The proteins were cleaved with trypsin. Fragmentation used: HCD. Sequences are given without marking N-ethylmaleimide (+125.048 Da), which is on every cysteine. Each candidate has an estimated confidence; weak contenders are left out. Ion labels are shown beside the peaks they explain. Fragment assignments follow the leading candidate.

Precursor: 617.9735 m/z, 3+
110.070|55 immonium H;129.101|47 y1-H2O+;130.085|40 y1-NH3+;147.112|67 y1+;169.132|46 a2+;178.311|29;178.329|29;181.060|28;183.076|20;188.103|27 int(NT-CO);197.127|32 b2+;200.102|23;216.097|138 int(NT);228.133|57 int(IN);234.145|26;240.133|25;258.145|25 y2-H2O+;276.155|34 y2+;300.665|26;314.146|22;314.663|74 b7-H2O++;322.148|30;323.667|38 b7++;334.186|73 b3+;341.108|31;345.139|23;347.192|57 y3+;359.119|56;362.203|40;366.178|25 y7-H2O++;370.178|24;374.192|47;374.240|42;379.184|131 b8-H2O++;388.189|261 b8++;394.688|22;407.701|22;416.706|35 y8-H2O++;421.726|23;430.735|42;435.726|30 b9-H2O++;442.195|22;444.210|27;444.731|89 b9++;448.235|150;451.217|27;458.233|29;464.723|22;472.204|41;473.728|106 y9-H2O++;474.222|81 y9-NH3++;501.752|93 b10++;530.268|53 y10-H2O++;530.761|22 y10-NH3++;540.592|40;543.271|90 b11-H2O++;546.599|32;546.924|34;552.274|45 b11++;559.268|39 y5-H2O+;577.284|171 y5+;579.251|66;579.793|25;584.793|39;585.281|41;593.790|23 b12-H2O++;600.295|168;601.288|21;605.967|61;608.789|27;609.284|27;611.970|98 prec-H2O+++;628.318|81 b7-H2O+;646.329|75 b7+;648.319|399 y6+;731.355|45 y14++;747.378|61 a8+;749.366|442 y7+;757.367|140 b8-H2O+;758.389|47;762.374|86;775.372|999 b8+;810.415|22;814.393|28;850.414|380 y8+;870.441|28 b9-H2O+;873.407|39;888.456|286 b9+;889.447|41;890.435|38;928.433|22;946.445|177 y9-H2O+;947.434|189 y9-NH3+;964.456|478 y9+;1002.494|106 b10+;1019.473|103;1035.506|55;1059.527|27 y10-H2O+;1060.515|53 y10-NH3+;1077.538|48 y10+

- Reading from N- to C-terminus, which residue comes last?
  Lysine, symbol K.

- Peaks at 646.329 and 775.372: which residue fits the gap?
  A difference of 129.043 is observed; it matches glutamate (E), residue mass 129.043.

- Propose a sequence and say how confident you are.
  #1 PVHGGPTEINTTAETAEK | 0.99

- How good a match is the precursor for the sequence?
  Referenced to the computed m/z of 617.9743, the error is -1.3 ppm.